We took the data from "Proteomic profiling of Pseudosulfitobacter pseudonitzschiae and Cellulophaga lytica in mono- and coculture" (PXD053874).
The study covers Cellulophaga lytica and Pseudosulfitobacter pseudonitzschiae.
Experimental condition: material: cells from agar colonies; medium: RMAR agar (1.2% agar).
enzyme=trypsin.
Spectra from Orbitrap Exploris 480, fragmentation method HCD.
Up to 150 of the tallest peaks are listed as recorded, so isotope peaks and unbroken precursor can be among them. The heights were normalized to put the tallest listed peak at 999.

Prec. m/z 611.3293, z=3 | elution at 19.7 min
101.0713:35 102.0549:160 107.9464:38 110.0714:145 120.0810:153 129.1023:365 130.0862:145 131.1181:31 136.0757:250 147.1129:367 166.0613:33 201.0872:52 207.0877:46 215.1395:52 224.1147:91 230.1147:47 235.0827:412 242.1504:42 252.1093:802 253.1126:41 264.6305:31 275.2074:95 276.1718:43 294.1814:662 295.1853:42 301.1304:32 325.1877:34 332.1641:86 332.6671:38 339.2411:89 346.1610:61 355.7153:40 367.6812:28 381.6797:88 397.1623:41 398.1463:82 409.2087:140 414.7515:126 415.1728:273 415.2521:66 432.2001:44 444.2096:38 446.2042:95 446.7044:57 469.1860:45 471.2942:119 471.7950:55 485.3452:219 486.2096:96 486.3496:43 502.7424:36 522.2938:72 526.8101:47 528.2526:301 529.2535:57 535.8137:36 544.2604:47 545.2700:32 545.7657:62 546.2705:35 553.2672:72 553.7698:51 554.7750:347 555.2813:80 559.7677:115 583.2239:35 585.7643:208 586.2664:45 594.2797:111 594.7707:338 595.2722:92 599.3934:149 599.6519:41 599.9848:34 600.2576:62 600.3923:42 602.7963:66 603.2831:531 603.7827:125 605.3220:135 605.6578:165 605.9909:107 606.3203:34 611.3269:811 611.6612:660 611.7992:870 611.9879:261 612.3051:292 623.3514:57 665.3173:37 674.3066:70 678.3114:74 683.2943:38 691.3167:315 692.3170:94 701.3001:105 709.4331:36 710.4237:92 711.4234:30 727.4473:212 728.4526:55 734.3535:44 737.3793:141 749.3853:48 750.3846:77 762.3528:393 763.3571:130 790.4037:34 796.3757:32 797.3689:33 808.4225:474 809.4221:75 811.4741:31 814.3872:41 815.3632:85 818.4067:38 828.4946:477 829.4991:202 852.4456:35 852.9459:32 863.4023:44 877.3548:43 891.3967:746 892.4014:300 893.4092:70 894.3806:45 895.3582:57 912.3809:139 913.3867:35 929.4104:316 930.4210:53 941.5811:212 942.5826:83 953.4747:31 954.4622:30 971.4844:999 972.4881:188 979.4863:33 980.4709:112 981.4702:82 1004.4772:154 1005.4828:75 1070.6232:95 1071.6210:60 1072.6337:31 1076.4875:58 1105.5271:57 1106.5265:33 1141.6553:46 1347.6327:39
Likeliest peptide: NRQEYAELTQNPLKK (firm)
Formula: C79H130N24O26 | Error: +4.0 ppm | Share of listed intensity explained: 45% | Bond coverage: 10 of 14 | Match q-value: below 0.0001 | Protein match: 4-hydroxythreonine-4-phosphate dehydrogenase (Celly_1271, F0RGS0) | Residues: 329-343 | Protein's organism: Cellulophaga lytica | Order not shown by the fragments: N1-E4, P12-L13
Ion assignments: 101.0713 = imm Q, 102.0549 = imm E, 129.1023 = y1-H2O, 130.0862 = y1-NH3, 136.0757 = imm Y, 147.1129 = y1, 264.6305 = b4^2, 275.2074 = y2, 325.1877 = internal NPL, 339.2411 = internal PLK, 346.1610 = b5^2, 355.7153 = y6-NH3^2, 381.6797 = b6^2, 414.7515 = y7^2, 415.2521 = y7^2 isotope, 446.2042 = b7^2, 446.7044 = b7^2 isotope, 471.2942 = y8^2, 471.7950 = y8^2 isotope, 485.3452 = y4, 486.3496 = y4 isotope, 502.7424 = b8^2, 526.8101 = y9-H2O^2, 528.2526 = b4, 529.2535 = b4 isotope, 535.8137 = y9^2, 544.2604 = b9-H2O^2, 553.2672 = b9^2, 553.7698 = b9^2 isotope, 599.3934 = y5, 605.3220 = precursor-H2O^3, 605.6578 = precursor-NH3^3, 605.9909 = precursor-NH3^3 isotope, 606.3203 = precursor-NH3^3 2nd isotope, 611.3269 = precursor^3, 611.6612 = precursor^3 isotope, 665.3173 = b11-H2O^2, 691.3167 = b5, 692.3170 = b5 isotope, 710.4237 = y6-NH3, 711.4234 = y6-NH3 isotope, 727.4473 = y6, 728.4526 = y6 isotope, 734.3535 = a6, 762.3528 = b6, 763.3571 = b6 isotope, 811.4741 = y7-NH3, 828.4946 = y7, 829.4991 = y7 isotope, 863.4023 = a7, 891.3967 = b7, 892.4014 = b7 isotope, 893.4092 = b7 2nd isotope, 941.5811 = y8, 942.5826 = y8 isotope, 1004.4772 = b8, 1005.4828 = b8 isotope, 1070.6232 = y9, 1071.6210 = y9 isotope, 1072.6337 = y9 2nd isotope, 1105.5271 = b9, 1106.5265 = b9 isotope, 1141.6553 = y10, 1347.6327 = b11
Another precursor seems to contribute: NHYANTLDFK, 2+, precursor 611.80. Ions: 252.1093 = b2, 294.1814 = y2, 409.2087 = y3, 415.1728 = b3, 486.2096 = b4, 522.2938 = y4, 701.3001 = b6, 737.3793 = y6, 808.4225 = y7, 814.3872 = b7, 929.4104 = b8, 971.4844 = y8, 1076.4875 = b9